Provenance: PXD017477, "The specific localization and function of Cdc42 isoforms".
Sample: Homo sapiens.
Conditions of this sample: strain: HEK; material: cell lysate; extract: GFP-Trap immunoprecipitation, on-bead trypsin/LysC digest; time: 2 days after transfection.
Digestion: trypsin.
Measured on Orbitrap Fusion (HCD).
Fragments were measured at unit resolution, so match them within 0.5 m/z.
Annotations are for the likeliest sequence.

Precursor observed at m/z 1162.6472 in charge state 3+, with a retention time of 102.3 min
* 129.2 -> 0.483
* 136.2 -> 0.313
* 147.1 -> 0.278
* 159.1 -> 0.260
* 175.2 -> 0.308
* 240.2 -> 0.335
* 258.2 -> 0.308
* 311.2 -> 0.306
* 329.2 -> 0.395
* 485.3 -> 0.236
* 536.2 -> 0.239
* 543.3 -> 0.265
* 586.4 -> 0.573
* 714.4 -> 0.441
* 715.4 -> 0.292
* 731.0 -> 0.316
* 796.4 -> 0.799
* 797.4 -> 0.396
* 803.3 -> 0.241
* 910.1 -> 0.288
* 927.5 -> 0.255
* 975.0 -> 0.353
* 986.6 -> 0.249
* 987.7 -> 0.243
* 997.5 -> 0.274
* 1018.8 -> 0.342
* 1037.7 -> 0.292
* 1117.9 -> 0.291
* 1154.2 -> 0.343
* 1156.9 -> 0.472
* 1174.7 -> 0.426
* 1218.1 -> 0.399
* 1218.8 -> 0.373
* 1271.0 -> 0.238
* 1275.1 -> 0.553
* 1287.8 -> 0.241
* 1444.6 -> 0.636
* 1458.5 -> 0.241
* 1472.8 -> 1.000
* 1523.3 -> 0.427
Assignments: y29++ = 1472.8, y25++ = 1275.1, y1-H2O = 129.2, precursor-H2O+++ = 1156.9, y30++ = 1523.3, y23++ = 1174.7, y24++ = 1218.1, b4 = 329.2, y19++ = 975.0, y20++ = 1018.8, b3-H2O = 240.2, b3 = 258.2, b4-H2O = 311.2, y22++ = 1117.9, y1 = 147.1, b6 = 543.3, y12 = 1287.8, y4-H2O = 485.3
Rank 1: SLGALTGPQLLSLAQSPAGSHVLDAILTSPSVTRK
ID confidence: 0.90
Modified residues: none; Formula: C153H261N43O49; Calculated mass: 3484.9253 Da; Mass error: -1.6 ppm; Bonds covered: 12 of 34; Organism: Homo sapiens; Precursor neutral mass: 3484.920 Da; Order not fixed by the main ion series: S1-G3, G7-L10, A14-Q15, P17-L23, D24-R34